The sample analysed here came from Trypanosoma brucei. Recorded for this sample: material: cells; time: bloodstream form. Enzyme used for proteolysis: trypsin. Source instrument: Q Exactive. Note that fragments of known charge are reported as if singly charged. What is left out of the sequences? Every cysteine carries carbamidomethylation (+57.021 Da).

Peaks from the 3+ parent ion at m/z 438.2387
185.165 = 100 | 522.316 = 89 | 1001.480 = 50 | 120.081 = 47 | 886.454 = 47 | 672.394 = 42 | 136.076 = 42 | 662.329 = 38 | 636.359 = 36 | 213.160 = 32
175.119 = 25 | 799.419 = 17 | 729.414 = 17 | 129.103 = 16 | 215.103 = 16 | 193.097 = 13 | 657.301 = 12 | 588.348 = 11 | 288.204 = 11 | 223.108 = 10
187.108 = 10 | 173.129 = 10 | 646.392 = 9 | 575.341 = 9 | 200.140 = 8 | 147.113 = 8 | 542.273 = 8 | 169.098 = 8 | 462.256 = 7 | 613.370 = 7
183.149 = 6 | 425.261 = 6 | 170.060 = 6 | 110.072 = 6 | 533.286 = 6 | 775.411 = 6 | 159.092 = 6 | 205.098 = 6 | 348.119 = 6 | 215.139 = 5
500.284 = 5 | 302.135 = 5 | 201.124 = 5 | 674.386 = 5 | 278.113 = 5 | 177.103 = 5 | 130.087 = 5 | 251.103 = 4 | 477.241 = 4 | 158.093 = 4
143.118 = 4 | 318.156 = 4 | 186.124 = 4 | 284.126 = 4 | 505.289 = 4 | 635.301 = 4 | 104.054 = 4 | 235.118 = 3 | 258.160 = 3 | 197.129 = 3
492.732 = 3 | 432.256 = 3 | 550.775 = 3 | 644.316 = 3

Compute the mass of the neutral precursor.
1311.694 Da, calculated as (m/z − 1.00728) × 3.

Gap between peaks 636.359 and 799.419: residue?
The residue matching the gap of 163.060 is tyrosine (Y), residue mass 163.063.

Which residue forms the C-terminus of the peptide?
Arginine, i.e. R.

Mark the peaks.
| m/z | ion |
|---|---|
| 110.07 | imm. H |
| 136.08 | imm. Y |
| 158.09 | y1-NH3 |
| 175.12 | y1 |
| 185.17 | a2 |
| 187.11 | int. VD-CO |
| 213.16 | b2 |
| 215.10 | int. VD |
| 223.11 | int. SY-CO |
| 235.12 | int. PH |
| 251.10 | int. SY |
| 278.11 | int. YN |
| 284.13 | int. VDS-H2O |
| 288.20 | y2 |
| 302.14 | int. VDS |
| 425.26 | y3 |
| 492.73 | y8-NH3 2+ |
| 505.29 | y4-NH3 |
| 522.32 | y4 |
| 550.78 | y9 2+ |
| 636.36 | y5 |
| 799.42 | y6 |
| 886.45 | y7 |
| 1001.48 | y8 |

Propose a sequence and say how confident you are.
VLVDSYNPHIR
Estimated probability: 99%

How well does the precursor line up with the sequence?
Calc. m/z 438.2385, error +0.6 ppm.

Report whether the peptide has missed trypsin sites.
Count: 0.

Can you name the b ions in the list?
b2.

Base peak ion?
You are looking at a2 at m/z 185.165, which corresponds to the first 2 residues (VL), charge 1+, minus CO.